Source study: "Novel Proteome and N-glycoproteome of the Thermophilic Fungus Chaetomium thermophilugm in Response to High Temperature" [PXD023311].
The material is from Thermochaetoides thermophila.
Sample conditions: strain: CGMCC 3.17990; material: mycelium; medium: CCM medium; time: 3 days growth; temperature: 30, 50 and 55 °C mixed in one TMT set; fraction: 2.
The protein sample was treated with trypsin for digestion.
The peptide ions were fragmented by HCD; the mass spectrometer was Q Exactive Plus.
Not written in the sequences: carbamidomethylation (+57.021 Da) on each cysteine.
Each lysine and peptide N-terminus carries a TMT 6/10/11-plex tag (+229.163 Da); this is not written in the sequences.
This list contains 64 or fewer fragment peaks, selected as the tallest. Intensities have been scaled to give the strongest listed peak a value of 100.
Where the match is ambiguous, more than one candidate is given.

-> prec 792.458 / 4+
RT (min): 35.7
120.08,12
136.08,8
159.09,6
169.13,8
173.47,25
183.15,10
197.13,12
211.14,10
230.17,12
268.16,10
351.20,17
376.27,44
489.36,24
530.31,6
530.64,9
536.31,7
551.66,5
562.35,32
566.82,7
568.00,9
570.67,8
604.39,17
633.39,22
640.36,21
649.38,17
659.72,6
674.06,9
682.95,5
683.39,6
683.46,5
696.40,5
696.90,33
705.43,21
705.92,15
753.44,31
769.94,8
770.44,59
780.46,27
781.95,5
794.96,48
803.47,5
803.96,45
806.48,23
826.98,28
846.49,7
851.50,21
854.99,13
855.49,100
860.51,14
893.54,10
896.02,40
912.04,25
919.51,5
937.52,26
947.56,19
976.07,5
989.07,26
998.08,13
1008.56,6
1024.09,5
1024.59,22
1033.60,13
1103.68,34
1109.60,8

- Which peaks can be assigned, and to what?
  * 376.27 = y1 +K
* 489.36 = y2 +L
* 604.39 = y3 +D
* 705.43 = y4 +T
* 806.48 = y5 +T
* 937.52 = y6 +M
* 1008.56 = y7 +A
* 1109.60 = y8 +T
* 566.82 = b6²⁺
* 640.36 = b7²⁺ +F
* 696.90 = b8²⁺ +I
* 753.44 = b9²⁺ +I
* 803.96 = b10²⁺ +T
* 860.51 = b11²⁺ +L
* 896.02 = b12²⁺ +A
* 919.51 = y6-H2O
* 794.96 = b10-H2O²⁺
* 851.50 = b11-H2O²⁺
* 268.16 = int. APV
* 120.08 = imm. F
* 230.17 = intact tag

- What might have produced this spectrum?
  KDFGPEFIITLAPVATAMTTDLK
Estimated probability: 99%

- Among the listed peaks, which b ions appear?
  b6, b7, b8, b9, b10, b11 and b12.

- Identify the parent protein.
  GH18 domain-containing protein (CTHT_0065200, G0SG65, Chaetomium thermophilum), residues 147 to 169.

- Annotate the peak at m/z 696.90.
  The annotation at m/z 696.90 is b8²⁺, which stands for the first 8 residues (KDFGPEFI), charge 2+.